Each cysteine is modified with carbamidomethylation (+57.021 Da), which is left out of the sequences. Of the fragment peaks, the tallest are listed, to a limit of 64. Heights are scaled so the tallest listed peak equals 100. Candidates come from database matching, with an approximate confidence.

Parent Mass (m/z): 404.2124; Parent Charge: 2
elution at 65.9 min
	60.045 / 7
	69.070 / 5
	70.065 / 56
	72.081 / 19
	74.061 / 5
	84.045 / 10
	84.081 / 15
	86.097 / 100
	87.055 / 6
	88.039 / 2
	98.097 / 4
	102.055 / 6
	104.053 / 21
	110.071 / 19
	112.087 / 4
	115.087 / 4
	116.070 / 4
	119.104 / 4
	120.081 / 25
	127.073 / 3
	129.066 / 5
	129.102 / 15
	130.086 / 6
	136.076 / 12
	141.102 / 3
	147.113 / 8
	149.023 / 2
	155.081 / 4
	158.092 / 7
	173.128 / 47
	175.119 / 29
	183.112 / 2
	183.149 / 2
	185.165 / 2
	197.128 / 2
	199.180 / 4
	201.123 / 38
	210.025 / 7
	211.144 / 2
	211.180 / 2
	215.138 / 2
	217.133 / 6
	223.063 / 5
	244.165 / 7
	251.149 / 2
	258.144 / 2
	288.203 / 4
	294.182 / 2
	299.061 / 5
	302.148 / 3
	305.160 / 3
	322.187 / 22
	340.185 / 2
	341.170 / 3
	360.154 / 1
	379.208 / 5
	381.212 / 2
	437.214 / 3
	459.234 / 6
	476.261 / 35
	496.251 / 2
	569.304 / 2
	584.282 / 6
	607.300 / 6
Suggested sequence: SLMPGFR
Certainty: 0.99
Mods: none | Formula: C36H58N10O9S | Monoisotopic mass: 806.4109 Da | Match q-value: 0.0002 | Organism: Schistosoma mansoni | Residues whose order the peaks leave open: S1-L2
Assigned peaks:
| m/z | ion |
|---|---|
| 175.119 | y1 +R |
| 322.187 | y2 +F |
| 379.208 | y3 +G |
| 476.261 | y4 +P |
| 607.300 | y5 +M |
| 201.123 | b2 +SL |
| 158.092 | y1-NH3 |
| 305.160 | y2-NH3 |
| 459.234 | y4-NH3 |
| 183.112 | b2-H2O |
| 60.045 | a1 |
| 173.128 | a2 |
| 155.081 | internal PG |
| 302.148 | internal PGF |
| 70.065 | imm P |
| 86.097 | imm L/I |
| 104.053 | imm M |
| 112.087 | imm R-NH3 |
| 120.081 | imm F |

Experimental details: organism=Schistosoma mansoni. Conditions of this sample: material: male posterior third (back end); time: adult, 45 days after mouse infection; sex: male. The protein sample was treated with trypsin for digestion.